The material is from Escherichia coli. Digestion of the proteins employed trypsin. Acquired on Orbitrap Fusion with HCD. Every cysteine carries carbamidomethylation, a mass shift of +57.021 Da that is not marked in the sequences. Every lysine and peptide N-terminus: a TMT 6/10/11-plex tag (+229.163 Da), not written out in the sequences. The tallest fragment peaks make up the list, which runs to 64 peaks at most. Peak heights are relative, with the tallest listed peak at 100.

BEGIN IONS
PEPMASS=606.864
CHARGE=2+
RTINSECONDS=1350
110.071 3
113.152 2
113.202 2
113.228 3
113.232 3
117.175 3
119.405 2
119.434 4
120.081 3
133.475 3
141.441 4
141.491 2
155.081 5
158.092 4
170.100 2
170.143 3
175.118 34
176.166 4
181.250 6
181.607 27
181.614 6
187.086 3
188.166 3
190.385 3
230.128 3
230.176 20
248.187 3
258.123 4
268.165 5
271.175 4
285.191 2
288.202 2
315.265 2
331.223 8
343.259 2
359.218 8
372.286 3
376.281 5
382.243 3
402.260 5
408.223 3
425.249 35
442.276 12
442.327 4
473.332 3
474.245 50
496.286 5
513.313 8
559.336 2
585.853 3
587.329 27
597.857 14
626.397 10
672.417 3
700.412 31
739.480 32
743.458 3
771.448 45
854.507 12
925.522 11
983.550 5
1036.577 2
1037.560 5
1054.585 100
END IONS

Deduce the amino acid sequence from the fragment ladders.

The precursor appears at m/z 606.864 with charge 2+; its neutral mass is 1211.713 Da.

y series, read from the C-terminus, beginning at water plus a proton (19.018):
y1 175.118: +156.100 = R
y2 288.202: +113.084 = L/I
y4 442.276: +154.074 = a gap (could be G + P, in either order)
y5 513.313: +71.037 = A
y6 626.397: +113.084 = L/I
y7 739.480: +113.083 = L/I
y8 854.507: +115.027 = D
Delta (MH+ - last y): 358.21 = E with the terminal +229.16

b-ion ladder, read starting at the N-terminus, from a single proton (1.007):
b ion 700.412: +699.405 = an open gap
b ion 771.448: +71.036 = A
b ion 925.522: +154.074 = a gap (could be G + P, in either order)
Step from the last b ion to MH+ less water: 269.19 = a gap (could be L/I + R, in either order)

Sequence with mass gaps: EDLLA(154.074 Da)LR. Each L may be isoleucine.

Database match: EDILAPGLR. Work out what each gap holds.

PG weighs 154.074, for the gap of 154.074.
Whole peptide: calculated 1211.708 Da, measured 1211.713.

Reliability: 0.99
Explained peaks:
| m/z | ion |
|---|---|
| 155.081 | internal-PG |
| 158.092 | y1-NH3 |
| 175.118 | y1 |
| 268.165 | internal-PGL |
| 271.175 | y2-NH3 |
| 288.202 | y2 |
| 425.249 | y4-NH3 |
| 442.276 | y4 |
| 496.286 | y5-NH3 |
| 513.313 | y5 |
| 597.857 | precursor-H2O^2 |
| 626.397 | y6 |
| 700.412 | b4 |
| 739.480 | y7 |
| 771.448 | b5 |
| 854.507 | y8 |
| 925.522 | b7 |